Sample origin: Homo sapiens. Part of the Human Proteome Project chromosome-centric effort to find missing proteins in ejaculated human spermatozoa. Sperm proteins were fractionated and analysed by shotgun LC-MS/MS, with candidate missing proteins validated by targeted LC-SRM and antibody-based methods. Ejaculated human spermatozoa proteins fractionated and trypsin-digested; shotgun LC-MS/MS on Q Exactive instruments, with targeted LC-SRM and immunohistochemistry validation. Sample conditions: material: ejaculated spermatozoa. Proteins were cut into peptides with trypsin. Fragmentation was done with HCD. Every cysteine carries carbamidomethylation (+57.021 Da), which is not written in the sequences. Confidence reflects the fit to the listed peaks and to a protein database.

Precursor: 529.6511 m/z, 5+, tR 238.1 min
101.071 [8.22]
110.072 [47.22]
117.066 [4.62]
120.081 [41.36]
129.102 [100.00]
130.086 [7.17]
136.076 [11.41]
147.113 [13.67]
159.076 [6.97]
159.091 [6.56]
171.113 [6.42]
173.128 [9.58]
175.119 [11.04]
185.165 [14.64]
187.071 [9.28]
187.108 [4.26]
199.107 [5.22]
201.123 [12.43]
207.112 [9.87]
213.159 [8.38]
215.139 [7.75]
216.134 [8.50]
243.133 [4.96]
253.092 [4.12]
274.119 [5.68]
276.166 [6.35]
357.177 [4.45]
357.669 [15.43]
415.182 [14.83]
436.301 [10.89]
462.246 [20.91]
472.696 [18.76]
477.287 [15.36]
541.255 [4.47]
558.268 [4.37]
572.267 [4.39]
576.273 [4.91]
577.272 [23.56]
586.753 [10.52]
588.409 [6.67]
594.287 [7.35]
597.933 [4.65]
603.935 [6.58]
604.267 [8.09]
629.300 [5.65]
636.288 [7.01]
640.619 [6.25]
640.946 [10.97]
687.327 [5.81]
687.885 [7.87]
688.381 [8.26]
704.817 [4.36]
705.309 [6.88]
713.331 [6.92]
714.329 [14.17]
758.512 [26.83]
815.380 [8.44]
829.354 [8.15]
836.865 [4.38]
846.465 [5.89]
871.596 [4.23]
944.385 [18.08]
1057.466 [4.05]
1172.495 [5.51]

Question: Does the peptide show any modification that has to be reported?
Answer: Yes. The peptide carries the following: deamidation on N16.

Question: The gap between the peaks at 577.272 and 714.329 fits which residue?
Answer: Here the gap is 137.057, a match for histidine (H) with its residue mass of 137.059.

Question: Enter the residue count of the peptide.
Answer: Number of residues: 22.

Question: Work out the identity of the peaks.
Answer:
y(1)+ 175.119
y(2)+ 276.166
y(3)+ 462.246
y(4)+ 577.272
y(5)+ 714.329
y(5)++ 357.669
y(6)+ 829.354
y(6)++ 415.182
y(7)+ 944.385
y(7)++ 472.696
y(8)+ 1057.466
y(9)+ 1172.495
y(9)++ 586.753
y(10)++ 636.288
y(11)++ 704.817
y(13)++ 836.865
y(14)+++ 603.935
y(17)+++ 713.331
b(2)+ 216.134
b(6)+ 594.287
b(12)++ 687.327
b(2)-NH3+ 199.107
b(6)-H2O+ 576.273
int(SI-CO) 173.128
int(SI) 201.123
int(DH) 253.092
Q immonium 101.071
H immonium 110.072
F immonium 120.081
Y immonium 136.076
W immonium 159.091
y(14)+++ M+1 604.267

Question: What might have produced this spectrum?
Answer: SKGSFSIQHTYHVDIN(deam)DHDWTR
Confidence: 0.99

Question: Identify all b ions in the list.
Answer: b2, b6 and b12.

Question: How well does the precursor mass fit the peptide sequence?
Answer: The calculated m/z comes out at 529.6493, for an error of +3.4 ppm.

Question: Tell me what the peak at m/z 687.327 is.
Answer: At m/z 687.327 the ion is b(12)++, which denotes the first 12 residues (SKGSFSIQHTYH), charge 2+.

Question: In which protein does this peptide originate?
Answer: Semenogelin-2 (SEMG2, Q02383), residues 59 to 80.